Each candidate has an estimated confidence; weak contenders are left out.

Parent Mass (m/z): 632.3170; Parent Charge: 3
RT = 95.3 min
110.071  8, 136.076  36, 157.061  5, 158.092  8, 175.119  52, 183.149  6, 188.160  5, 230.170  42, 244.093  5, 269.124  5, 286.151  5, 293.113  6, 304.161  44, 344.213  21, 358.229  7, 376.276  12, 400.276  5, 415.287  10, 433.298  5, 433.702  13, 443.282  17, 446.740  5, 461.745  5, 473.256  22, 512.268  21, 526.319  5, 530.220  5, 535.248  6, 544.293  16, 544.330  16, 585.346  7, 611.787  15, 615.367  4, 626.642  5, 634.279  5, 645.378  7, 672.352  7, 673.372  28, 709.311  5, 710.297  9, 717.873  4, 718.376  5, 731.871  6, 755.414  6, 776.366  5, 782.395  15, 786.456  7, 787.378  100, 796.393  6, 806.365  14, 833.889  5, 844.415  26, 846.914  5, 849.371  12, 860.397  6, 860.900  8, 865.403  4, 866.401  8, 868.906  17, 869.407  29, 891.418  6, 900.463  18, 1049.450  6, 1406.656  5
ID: [+229.1629]-NVTELNEPLSNEER with a sodium ion in place of a proton (+21.982 Da) (unlocalised) - 90%
From protein: Tyrosine 3-monooxygenase/tryptophan 5-monooxygenase activation protein gamma (YWHAG, A0A4X1UM41)
Position in protein: 29-42
Species: Sus scrofa
Precursor neutral mass: 1893.929 Da
Ion assignments:
110.071  8 "?", 136.076  36 "?", 157.061  5 "?", 158.092  8 "y1-NH3", 175.119  52 "y1", 183.149  6 "?", 188.160  5 "?", 230.170  42 "whole tag", 244.093  5 "?", 269.124  5 "?", 286.151  5 "y2-H2O", 293.113  6 "?", 304.161  44 "y2", 344.213  21 "b1", 358.229  7 "?", 376.276  12 "?", 400.276  5 "?", 415.287  10 "a2", 433.298  5 "?", 433.702  13 "?", 443.282  17 "b2", 446.740  5 "?", 461.745  5 "?", 473.256  22 "?", 512.268  21 "?", 526.319  5 "b3-H2O", 530.220  5 "y4-NH3", 535.248  6 "?", 544.293  16 "?", 544.330  16 "b3", 585.346  7 "?", 611.787  15 "y10²⁺", 615.367  4 "?", 626.642  5 "parent-NH3³⁺", 634.279  5 "y5", 645.378  7 "a4", 672.352  7 "?", 673.372  28 "b4", 709.311  5 "?", 710.297  9 "?", 717.873  4 "?", 718.376  5 "?", 731.871  6 "?", 755.414  6 "?", 776.366  5 "y13²⁺", 782.395  15 "?", 786.456  7 "b5", 787.378  100 "?", 796.393  6 "?", 806.365  14 "?", 833.889  5 "?", 844.415  26 "y7", 846.914  5 "?", 849.371  12 "?", 860.397  6 "?", 860.900  8 "?", 865.403  4 "?", 866.401  8 "?", 868.906  17 "?", 869.407  29 "?", 891.418  6 "?", 900.463  18 "?", 1049.450  6 "?", 1406.656  5 "?"

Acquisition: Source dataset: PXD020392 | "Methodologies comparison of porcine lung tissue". Sample origin: Sus scrofa domesticus. The study compares lung proteomes of control pigs and pigs that breathed hydrogen sulfide, using this as a test case for MS2, SPS-MS3 and real-time-search MS3 acquisition of TMT-labelled peptides. All conditions are pooled in one TMT 11-plex, so each run holds a mix of control and H2S samples and differs only in acquisition method. The peptides result from digestion with trypsin. Precursors were fragmented using HCD; instrument: Orbitrap Fusion Lumos.